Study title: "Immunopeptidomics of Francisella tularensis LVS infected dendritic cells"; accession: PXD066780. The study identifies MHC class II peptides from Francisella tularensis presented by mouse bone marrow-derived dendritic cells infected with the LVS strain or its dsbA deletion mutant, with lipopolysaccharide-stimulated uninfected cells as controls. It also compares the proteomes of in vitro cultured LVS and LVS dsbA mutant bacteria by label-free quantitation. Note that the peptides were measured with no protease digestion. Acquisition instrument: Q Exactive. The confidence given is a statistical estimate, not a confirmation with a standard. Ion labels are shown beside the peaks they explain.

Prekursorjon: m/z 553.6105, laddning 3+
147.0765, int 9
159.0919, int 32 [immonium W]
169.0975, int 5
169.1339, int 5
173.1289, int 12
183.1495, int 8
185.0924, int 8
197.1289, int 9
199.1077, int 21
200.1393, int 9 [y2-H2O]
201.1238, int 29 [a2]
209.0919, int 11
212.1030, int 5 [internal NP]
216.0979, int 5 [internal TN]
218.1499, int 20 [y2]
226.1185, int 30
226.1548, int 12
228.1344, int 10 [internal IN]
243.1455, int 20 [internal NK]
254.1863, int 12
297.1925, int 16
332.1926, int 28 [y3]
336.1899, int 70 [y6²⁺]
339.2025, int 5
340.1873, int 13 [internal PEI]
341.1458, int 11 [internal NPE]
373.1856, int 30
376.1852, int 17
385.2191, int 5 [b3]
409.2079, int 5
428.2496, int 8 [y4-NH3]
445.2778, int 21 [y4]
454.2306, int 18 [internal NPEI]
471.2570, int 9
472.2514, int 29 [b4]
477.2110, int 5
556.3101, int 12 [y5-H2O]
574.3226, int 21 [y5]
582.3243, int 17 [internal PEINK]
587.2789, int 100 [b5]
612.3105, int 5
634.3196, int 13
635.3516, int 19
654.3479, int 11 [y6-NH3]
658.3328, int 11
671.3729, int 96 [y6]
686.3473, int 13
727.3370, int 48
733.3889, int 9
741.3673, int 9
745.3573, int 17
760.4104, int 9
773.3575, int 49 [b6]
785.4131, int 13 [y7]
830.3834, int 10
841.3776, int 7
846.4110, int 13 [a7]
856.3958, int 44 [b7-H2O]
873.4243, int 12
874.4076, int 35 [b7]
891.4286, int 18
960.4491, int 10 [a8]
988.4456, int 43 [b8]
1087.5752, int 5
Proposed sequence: DIRSDWTNPEINKA (0.99)
Molecular formula: C71H111N21O25; Theoretical neutral mass: 1657.8060 Da; Intensity explained: 65%; Bond coverage: 10 of 13; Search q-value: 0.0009